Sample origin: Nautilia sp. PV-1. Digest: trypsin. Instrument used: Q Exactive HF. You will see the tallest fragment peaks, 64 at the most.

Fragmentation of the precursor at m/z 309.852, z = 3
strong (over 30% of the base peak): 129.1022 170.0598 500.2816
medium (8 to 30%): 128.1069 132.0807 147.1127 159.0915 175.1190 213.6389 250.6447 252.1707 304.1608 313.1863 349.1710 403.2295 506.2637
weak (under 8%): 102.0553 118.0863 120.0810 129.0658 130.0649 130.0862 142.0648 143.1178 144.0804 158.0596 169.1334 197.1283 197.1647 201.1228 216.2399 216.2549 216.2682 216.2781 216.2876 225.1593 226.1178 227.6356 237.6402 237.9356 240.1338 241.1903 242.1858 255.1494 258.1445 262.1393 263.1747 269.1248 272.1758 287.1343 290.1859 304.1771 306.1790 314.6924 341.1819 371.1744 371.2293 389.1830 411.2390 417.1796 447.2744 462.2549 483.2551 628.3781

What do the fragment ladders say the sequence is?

Precursor (3+) at m/z 309.852: neutral mass 926.534 Da.

y series, reading in from the C-terminus, initial value water plus a proton (19.018):
y1 175.1190: +156.1012 = R
y2 304.1608: +129.0418 = E
y3 403.2295: +99.0687 = V
y4 500.2816: +97.0521 = P
y5 628.3781: +128.0965 = K
Between the last y ion and the whole peptide (MH+): 299.16 = possibly L/I + W

Sequence with mass gaps: [299.16]KPVER.

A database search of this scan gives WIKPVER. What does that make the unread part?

- WI: calculated 299.163, observed 299.16
Whole peptide: calculated 926.534 Da, measured 926.534.

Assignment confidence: 99%
Fragment matches: 500.2816 y4, 159.0915 imm W, 250.6447 y4^2+, 403.2295 y3, 304.1608 y2, 175.1190 y1, 483.2551 y4-17, 314.6924 y5^2+, 304.1771 p-17^3+, 628.3781 y5, 411.2390 b3-17, 287.1343 y2-17, 272.1758 a2, 306.1790 y5-17^2+, 102.0553 imm E